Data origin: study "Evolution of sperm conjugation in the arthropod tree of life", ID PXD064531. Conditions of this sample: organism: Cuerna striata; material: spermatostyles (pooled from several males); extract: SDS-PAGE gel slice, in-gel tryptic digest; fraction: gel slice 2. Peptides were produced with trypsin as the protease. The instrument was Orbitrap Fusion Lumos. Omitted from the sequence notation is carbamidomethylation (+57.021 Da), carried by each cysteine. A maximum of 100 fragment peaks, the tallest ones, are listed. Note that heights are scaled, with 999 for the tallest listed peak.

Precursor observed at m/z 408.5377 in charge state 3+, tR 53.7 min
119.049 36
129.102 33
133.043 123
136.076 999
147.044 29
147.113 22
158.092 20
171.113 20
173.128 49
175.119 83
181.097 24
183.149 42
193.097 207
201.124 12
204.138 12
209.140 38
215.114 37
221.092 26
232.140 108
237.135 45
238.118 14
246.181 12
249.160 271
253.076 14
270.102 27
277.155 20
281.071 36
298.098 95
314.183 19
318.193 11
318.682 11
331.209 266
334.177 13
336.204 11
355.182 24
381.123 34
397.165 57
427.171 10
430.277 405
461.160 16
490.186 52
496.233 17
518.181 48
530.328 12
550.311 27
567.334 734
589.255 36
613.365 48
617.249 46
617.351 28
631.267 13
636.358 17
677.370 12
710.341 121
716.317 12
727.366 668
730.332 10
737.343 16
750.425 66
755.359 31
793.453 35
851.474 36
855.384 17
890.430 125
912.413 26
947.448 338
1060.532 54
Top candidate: YLGYCHVVGR
Confidence in the match: 0.99
Not ruled out: n/a
Mods: only the fixed ones | Formula: C55H82N16O14S | Precursor error: -0.4 ppm | Share of listed intensity explained: 85% | Bond coverage: 9 of 9 | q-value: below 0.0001 | Protein match: Mitochondrial fission process protein 1 (g.19534, A0A1B6EPE1)
Fragment matches: 133.043 immonium C(cam), 136.076 immonium Y, 158.092 y1-NH3, 171.113 int LG, 175.119 y1, 193.097 int GY-CO, 209.140 int HV-CO, 215.114 y2-NH3, 221.092 int GY, 232.140 y2, 237.135 int HV, 249.160 a2, 270.102 int CH-CO, 277.155 b2, 298.098 int CH, 314.183 y3-NH3, 331.209 y3, 334.177 b3, 336.204 int HVV, 381.123 int GYC, 397.165 int CHV, 430.277 y4, 461.160 int YCH, 496.233 int CHVV, 518.181 int GYCH, 550.311 y5-NH3, 567.334 y5, 710.341 y6-NH3, 727.366 y6, 890.430 y7, 947.448 y8, 1060.532 y9